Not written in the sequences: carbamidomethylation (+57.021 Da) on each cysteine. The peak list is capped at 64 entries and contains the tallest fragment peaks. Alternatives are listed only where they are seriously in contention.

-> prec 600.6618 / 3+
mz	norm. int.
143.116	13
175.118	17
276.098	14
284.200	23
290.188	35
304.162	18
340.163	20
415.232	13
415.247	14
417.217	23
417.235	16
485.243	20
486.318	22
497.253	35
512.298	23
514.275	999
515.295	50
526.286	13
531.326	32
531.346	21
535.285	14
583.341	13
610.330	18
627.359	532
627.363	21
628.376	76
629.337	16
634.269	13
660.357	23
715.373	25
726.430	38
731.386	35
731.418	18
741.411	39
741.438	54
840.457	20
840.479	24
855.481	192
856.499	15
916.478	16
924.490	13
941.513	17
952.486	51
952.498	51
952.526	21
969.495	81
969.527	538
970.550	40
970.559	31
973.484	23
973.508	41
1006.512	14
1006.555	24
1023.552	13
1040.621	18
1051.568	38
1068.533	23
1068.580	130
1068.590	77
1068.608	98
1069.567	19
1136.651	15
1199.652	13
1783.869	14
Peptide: GIIMIGEIGGQAEELAAK
Probability: 90%
Not ruled out: none close
Modified residues: none
Formula: C78H134N20O26S
Calculated monoisotopic mass: 1798.9499 Da
Matched intensity: 9%
Cleavages seen: 7 of 17
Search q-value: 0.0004
Neutral mass: 1798.964 Da
Ion assignments:
143.116  a_2
284.200  b_3
415.232  b_4
535.285  y_11-NH3²⁺
660.357  y_6
731.386  y_7
916.478  y_9
941.513  b_10
973.484  y_10
1051.568  b_11-H2O
1068.580  y_11-H2O
1069.567  b_11

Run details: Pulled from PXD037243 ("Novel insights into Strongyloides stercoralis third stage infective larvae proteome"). Species of origin: Strongyloides stercoralis. Conditions of this sample: material: infective third-stage larvae (iL3); time: 3 days agar plate culture; extract: RapiGest SF in TEAB lysate, tryptic digest. enzyme=trypsin. Acquired on TripleTOF 5600.